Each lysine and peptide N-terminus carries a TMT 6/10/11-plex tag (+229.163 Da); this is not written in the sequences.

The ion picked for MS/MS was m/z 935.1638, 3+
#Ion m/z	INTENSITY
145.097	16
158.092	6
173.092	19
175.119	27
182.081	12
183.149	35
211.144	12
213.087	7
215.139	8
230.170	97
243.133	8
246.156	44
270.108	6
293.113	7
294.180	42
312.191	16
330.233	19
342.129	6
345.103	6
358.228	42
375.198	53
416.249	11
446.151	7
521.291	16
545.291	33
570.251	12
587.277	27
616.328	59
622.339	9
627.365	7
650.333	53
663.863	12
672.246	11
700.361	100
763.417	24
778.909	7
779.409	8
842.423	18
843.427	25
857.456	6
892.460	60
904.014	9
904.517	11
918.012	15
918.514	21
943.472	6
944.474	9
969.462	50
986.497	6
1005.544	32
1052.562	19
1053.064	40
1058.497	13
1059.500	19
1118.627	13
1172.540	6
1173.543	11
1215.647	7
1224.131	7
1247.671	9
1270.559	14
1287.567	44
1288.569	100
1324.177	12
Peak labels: y1+ +R 175.119 | y2+ +A 246.156 | y3+ +E 375.198 | y5+ +PD 587.277 | y6+ +I 700.361 | y9+ +PGD 969.462 | y10++ +K 663.863 | y12++ +TE 778.909 | y13++ +E 843.427 | b1+ +Q 358.228 | b2+ +Y 521.291 | b3+ +E 650.333 | b4+ +I 763.417 | b5+ +E 892.460 | b6+ +I 1005.544 | b7+ +I 1118.627 | b8+ +E 1247.671 | b11++ +TEK 918.012 | b14++ +PGD 1052.562 | y1-NH3+ 158.092 | y5-NH3+ 570.251 | a1+ 330.233 | a3+ 622.339 | internal IP-CO 183.149 | internal IP 211.144 | internal PD 213.087 | internal EI-CO 215.139 | internal EI 243.133 | internal PGD 270.108 | internal YE 293.113 | internal PDE 342.129 | internal KPGD 627.365 | tag ion 230.170 | y12++ iso1 779.409 | b11++ iso1 918.514 | b14++ iso1 1053.064
Proposed peptide: QYEIEIIETEKPGDIPDEAR (99%)
Modified residues: only the fixed ones
Chemical formula: C118[13C]8H201N27[15N]2O42
Theoretical neutral mass: 2802.4693 Da
Share of listed intensity explained: 64%
Cleavages seen: 15 of 19
Protein: Titin (sls, Q9I7U4)
Protein positions: 12570-12589
Organism: Drosophila melanogaster

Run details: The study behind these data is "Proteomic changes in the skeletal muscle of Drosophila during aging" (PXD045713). Derived from Drosophila melanogaster. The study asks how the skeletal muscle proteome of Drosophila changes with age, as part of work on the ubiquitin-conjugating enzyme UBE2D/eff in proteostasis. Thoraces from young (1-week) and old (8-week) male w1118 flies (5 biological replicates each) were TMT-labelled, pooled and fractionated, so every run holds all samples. Sample conditions: run type: fraction series; strain: w1118; material: thorax (skeletal muscle), male; mixed conditions: age 1 week and 8 weeks; fraction: 1. Proteolytic enzyme: trypsin. MS/MS on Orbitrap Fusion, fragmentation by HCD.